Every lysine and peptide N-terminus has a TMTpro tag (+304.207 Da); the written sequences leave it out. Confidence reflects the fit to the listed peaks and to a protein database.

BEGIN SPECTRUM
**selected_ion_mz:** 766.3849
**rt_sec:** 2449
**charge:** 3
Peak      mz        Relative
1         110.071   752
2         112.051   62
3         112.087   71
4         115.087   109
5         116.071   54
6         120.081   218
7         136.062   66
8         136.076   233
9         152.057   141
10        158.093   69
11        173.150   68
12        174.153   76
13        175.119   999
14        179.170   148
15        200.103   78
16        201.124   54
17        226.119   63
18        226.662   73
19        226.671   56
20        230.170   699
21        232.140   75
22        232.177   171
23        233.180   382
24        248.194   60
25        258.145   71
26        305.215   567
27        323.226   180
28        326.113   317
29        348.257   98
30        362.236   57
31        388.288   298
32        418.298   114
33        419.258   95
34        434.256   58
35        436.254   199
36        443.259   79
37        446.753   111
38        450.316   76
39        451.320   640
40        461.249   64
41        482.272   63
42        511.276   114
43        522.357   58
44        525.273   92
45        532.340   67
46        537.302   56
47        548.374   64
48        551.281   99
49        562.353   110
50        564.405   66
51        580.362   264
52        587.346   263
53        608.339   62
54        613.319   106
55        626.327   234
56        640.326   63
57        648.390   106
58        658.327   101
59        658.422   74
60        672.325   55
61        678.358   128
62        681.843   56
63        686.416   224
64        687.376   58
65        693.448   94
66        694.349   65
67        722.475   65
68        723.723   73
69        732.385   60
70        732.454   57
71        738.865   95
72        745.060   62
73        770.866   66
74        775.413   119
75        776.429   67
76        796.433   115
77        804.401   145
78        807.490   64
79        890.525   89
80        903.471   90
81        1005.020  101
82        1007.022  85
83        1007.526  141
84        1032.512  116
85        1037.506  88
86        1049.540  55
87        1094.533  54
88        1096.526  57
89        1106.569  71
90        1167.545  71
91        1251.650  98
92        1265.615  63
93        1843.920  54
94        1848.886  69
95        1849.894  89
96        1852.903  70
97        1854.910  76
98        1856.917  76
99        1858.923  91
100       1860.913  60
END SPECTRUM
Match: MDRNVEM(+15.99)FM(+15.99)NIEK (prob. 99%)
Modifications: oxidation on M7 and oxidation on M9; Molecular formula: C85[13C]14H163N21[15N]4O30S3; Calculated monoisotopic mass: 2296.1511 Da; Cleavages seen: 9 of 12; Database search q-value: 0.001; Taxon: Homo sapiens; Residues whose order the peaks leave open: R3-N4, V5-E6, M7-F8
Assigned peaks: 451.320 = y1 | 580.362 = y2 | 693.448 = y3 | 807.490 = y4 | 738.865 = y9²⁺ | 436.254 = b1 | 551.281 = b2 | 1049.540 = b6 | 525.273 = b6²⁺ | 672.325 = b8²⁺ | 562.353 = y2-H2O | 890.525 = y5-CH4SO | 1843.920 = y12-H2O | 804.401 = b4-NH3 | 903.471 = b5-NH3 | 1032.512 = b6-NH3 | 745.060 = prec-CH4SO³⁺ | 112.087 = Imm-R-NH3 | 120.081 = Imm-F | 305.215 = whole tag

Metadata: In terms of species, the sample is from Homo sapiens. Experimental condition: strain: LNCaP; material: nuclear lysate. Protein cleavage by trypsin. MS instrument: Orbitrap Exploris 480 | fragmentation: HCD.